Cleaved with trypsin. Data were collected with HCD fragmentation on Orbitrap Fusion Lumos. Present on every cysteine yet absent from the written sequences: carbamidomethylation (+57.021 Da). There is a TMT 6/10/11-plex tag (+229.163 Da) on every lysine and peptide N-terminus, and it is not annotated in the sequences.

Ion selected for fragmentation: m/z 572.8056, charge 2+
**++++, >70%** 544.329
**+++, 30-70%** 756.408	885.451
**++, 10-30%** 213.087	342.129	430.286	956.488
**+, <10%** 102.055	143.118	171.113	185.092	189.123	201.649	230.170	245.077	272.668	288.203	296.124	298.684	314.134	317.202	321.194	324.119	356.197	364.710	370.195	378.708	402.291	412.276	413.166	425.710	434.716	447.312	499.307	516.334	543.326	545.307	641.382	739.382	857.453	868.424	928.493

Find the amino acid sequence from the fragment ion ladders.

A precursor at m/z 572.8056 with charge 2+ means a neutral mass of 1143.597 Da.

Start at 1.007 (a proton) and follow the b series from the N-terminus:
b1 317.202: +316.195 = S with the terminal +229.16
b2 430.286: +113.084 = L/I
b3 544.329: +114.043 = N
b4 641.382: +97.053 = P
b5 756.408: +115.026 = D
b6 885.451: +129.043 = E
b7 956.488: +71.037 = A
The whole peptide (MH+ - H2O) lies 170.11 above the last b ion, matching a mass that would fit A + V, or G + L/I

Combined: SLNPDEA[170.11 Da]. These steps give only the mass of each gap. Each L may be isoleucine.

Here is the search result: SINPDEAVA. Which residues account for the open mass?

170.11 = VA (calculated 170.106)
Peptide mass: 1143.597 Da (calculated).

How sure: 0.99
Peak identities: immonium E = 102.055 | y2-H2O = 171.113 | internal PD-CO = 185.092 | y2 = 189.123 | internal PD = 213.087 | tag ion = 230.170 | internal DE = 245.077 | b1 = 317.202 | internal PDE-H2O = 324.119 | internal PDE = 342.129 | a2 = 402.291 | b2-H2O = 412.276 | internal PDEA = 413.166 | b2 = 430.286 | a3 = 516.334 | b3 = 544.329 | b4 = 641.382 | b5-NH3 = 739.382 | b5 = 756.408 | a6 = 857.453 | b6-NH3 = 868.424 | b6 = 885.451 | a7 = 928.493 | b7 = 956.488